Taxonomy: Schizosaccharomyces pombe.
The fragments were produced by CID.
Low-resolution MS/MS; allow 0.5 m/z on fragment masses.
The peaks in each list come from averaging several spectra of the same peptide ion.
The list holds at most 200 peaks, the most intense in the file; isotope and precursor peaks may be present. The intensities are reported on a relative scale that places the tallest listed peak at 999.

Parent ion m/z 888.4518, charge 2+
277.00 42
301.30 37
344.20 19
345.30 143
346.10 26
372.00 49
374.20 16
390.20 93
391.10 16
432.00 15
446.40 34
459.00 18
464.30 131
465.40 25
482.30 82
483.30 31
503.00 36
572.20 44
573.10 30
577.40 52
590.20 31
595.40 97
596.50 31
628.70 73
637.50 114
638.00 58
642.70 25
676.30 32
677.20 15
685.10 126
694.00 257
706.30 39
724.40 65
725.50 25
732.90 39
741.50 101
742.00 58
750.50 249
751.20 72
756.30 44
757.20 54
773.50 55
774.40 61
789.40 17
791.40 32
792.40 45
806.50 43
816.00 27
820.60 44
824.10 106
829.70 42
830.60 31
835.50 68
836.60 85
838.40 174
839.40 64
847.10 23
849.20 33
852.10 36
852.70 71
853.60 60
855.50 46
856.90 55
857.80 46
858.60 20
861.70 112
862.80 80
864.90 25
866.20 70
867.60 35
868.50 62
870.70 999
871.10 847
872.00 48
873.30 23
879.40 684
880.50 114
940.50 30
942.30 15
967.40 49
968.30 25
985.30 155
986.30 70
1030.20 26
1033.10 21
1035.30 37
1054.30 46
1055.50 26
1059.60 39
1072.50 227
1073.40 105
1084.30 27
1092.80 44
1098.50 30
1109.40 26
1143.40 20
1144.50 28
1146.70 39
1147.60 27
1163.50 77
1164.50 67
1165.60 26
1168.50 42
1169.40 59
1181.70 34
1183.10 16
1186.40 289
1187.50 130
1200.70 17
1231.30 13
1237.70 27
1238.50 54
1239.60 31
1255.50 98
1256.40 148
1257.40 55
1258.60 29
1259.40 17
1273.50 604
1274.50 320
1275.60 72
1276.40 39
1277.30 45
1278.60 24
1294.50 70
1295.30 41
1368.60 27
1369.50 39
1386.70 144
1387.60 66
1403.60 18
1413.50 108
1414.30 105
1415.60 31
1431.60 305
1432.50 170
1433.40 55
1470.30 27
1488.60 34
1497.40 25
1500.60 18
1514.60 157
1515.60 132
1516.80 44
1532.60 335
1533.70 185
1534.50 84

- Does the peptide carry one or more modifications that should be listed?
  No reportable modification.

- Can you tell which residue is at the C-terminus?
  That is lysine (K).

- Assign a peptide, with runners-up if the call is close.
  {"EFLLSNSFNEIHTPK": "confident, 99%"}

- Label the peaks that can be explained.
  277.00  b(2)
345.30  y(3)
390.20  b(3)
391.10  b(3) M+1
464.30  y(4)-H2O
465.40  y(4)-H2O M+1
482.30  y(4)
483.30  y(4) M+1
572.20  b(5)-H2O
590.20  b(5)
595.40  y(5)
596.50  y(5) M+1
637.50  y(11)++
676.30  a(6)
694.00  y(12)++
706.30  y(6)-H2O
724.40  y(6)
725.50  y(6) M+1
741.50  y(13)-H2O++
750.50  y(13)++
791.40  b(7)
824.10  y(14)++
838.40  y(7)
839.40  y(7) M+1
879.40  p-H2O++
967.40  y(8)-H2O
968.30  y(8)-H2O M+1
985.30  y(8)
986.30  y(8) M+1
1035.30  b(9)-NH3
1072.50  y(9)
1073.40  y(9) M+1
1163.50  b(10)-H2O
1168.50  y(10)-H2O
1186.40  y(10)
1187.50  y(10) M+1
1255.50  y(11)-H2O
1273.50  y(11)
1274.50  y(11) M+1
1294.50  b(11)
1295.30  b(11) M+1
1368.60  y(12)-H2O
1386.70  y(12)
1387.60  y(12) M+1
1413.50  b(12)-H2O
1414.30  b(12)-H2O M+1
1431.60  b(12)
1432.50  b(12) M+1
1514.60  b(13)-H2O
1532.60  b(13)
1533.70  b(13) M+1

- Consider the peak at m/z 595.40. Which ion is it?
  The peak at m/z 595.40 is y(5): the last 5 residues (IHTPK), charge 1+.

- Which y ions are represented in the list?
  y3, y4, y5, y6, y7, y8, y9, y10, y11, y12, y13 and y14.